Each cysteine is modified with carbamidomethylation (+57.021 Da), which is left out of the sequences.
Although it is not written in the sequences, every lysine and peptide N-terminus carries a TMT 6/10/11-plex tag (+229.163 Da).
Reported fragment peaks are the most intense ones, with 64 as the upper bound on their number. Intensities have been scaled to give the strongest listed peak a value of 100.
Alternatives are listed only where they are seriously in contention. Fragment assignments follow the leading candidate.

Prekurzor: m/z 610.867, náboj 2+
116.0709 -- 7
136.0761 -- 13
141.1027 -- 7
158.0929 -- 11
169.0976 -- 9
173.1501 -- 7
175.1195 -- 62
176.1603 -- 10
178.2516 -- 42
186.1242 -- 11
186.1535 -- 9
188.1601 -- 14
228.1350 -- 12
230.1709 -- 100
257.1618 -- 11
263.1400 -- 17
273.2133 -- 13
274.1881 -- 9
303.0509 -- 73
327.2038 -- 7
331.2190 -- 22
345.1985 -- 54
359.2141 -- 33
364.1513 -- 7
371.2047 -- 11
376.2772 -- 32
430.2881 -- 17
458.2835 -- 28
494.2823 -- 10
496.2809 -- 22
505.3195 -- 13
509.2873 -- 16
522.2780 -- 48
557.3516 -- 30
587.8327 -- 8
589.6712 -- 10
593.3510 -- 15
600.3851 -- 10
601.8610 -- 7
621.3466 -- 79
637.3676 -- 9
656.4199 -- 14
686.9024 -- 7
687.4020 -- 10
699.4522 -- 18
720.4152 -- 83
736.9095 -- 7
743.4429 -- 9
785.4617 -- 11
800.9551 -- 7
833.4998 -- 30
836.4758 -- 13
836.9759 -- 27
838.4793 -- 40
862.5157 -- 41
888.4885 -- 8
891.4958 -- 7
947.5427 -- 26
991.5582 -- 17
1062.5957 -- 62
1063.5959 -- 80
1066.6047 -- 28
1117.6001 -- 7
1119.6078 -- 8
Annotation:
175.1195 → y1
274.1881 → y2
600.3851 → y5
699.4522 → y6
862.5157 → y7
359.2141 → b1
522.2780 → b2
621.3466 → b3
720.4152 → b4
833.4998 → b5
947.5427 → b6
158.0929 → y1-NH3
257.1618 → y2-NH3
371.2047 → y3-NH3
331.2190 → a1
494.2823 → a2
593.3510 → a3
601.8610 → prec-H2O(2+)
327.2038 → int. VLN
136.0761 → Imm-Y
230.1709 → cleaved tag
Top hit: EYVVLNVR
Certainty: secure, 99%
Theoretical neutral mass: 1219.7128 Da
Intensity explained: 43%
Protein's organism: Desulfitobacterium hafniense
Neutral mass: 1219.719 Da
Stretches of unproven order: none

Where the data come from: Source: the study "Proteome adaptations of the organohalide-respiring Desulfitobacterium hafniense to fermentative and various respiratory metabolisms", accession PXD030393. Sample source (organism): Desulfitobacterium hafniense DCB-2. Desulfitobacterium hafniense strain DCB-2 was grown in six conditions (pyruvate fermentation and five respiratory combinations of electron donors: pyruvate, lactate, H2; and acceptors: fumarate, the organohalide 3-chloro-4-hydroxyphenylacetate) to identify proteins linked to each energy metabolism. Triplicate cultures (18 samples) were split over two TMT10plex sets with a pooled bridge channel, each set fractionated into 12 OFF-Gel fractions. Protein digestion was performed with trypsin. Instrument = Orbitrap Fusion Lumos; fragmentation = HCD.